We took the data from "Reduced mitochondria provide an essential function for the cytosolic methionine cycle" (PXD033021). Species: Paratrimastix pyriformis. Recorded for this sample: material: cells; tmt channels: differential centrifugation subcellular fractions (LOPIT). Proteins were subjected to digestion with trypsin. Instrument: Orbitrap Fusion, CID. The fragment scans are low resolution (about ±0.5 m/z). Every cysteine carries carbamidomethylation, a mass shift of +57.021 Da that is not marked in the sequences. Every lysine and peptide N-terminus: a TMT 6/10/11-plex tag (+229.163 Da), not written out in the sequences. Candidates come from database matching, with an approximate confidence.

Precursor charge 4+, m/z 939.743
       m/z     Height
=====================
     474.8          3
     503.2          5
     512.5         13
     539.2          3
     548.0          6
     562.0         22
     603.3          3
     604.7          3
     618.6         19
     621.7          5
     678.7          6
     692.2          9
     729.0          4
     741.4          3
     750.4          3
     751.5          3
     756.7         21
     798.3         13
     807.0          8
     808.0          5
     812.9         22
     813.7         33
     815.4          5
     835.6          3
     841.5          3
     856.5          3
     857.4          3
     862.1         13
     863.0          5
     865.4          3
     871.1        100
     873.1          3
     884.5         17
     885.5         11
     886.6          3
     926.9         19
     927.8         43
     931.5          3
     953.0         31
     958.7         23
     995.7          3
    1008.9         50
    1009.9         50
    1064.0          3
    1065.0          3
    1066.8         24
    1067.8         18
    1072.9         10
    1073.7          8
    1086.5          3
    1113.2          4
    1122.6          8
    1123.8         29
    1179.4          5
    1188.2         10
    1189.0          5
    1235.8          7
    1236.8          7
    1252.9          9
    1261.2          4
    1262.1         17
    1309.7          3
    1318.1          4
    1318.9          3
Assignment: GHDYYTGVIFETQYIDPATNKPLATVGGGGR
Match probability: 0.99
PTMs: only the fixed ones | Calculated mass: 3754.9361 Da | Share of listed intensity explained: 36% | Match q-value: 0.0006 | Protein: Histidine ammonia-lyase (PAPYR_117, A0ABQ8UWS1) | Measured neutral mass: 3754.943 Da
Peaks accounted for: 512.5 -> b_7 2+ | 539.2 -> b_3 | 562.0 -> b_8 2+ | 603.3 -> y_7 | 618.6 -> y_17 3+ or b_9 2+ | 692.2 -> b_10 2+ | 756.7 -> b_11 2+ | 807.0 -> b_12 2+ | 812.9 -> y_15 2+ | 865.4 -> b_5 | 884.5 -> y_10 | 885.5 -> y_10 iso1 | 926.9 -> y_17 2+ | 1008.9 -> y_18 2+ or b_15 2+ | 1066.8 -> b_16 2+ | 1072.9 -> y_19 2+ | 1122.6 -> b_8 | 1235.8 -> b_9 | 1236.8 -> b_9 iso1 | 1261.2 -> y_22 2+